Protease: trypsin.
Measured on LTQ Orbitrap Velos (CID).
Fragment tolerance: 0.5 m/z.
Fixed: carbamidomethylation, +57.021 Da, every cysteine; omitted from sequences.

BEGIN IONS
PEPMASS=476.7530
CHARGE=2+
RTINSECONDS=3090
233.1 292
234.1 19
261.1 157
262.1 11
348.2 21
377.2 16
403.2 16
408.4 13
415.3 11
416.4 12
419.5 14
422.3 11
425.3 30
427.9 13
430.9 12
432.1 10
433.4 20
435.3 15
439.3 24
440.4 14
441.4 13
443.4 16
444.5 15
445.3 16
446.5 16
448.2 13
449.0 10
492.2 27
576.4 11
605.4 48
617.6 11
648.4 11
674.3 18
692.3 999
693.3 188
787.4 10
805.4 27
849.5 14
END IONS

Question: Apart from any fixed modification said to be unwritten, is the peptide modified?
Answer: No.

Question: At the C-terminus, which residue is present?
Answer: K (lysine).

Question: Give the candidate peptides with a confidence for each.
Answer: FISIDTEK [0.99]

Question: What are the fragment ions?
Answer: [(692.3, "y6"), (233.1, "a2"), (693.3, "y6 isotope"), (261.1, "b2"), (605.4, "y5"), (492.2, "y4"), (805.4, "y7"), (348.2, "b3"), (433.4, "a4")]

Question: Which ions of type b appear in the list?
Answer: b2 and b3.

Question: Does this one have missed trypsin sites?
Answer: Count: 0.